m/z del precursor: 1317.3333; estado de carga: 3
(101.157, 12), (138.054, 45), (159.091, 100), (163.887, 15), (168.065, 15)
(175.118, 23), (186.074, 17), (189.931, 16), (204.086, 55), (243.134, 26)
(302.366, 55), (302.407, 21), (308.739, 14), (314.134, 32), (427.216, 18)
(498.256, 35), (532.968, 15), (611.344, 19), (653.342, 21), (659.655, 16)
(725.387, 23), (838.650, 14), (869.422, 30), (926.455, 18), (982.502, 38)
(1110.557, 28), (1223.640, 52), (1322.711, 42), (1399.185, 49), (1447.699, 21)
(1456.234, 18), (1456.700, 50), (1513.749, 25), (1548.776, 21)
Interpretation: LEWPTDLAINPMDNSLYVLDNNVVLQISENHQVR (90%)
Modified residues: none
Molecular formula: C174H273N47O56S
Share of listed intensity explained: 57%
Neutral mass: 3948.978 Da
Order not shown by the fragments: L1-E2, W3-A8, P11-V23, S28-E29, N30-V33
Ions assigned: W immonium = 159.09, y10 = 1223.64, y24++ = 1399.19, y11 = 1322.71, y8 = 982.50, int PTDLA = 498.26, int PTD = 314.13, y7 = 869.42, y9 = 1110.56, b2 = 243.13, y1 = 175.12, y25-NH3++ = 1447.70, y5 = 653.34, int PTDLAI = 611.34, y25++ = 1456.23, b8 = 926.46, int PTDL = 427.22

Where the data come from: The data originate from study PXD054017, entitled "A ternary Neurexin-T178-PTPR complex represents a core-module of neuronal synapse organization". Species listed for the study: Mus musculus and Rattus norvegicus. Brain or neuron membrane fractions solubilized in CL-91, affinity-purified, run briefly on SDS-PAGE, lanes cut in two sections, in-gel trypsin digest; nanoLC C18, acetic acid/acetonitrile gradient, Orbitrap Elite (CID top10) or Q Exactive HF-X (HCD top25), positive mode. The proteins underwent trypsin digestion. Ions fragmented via HCD.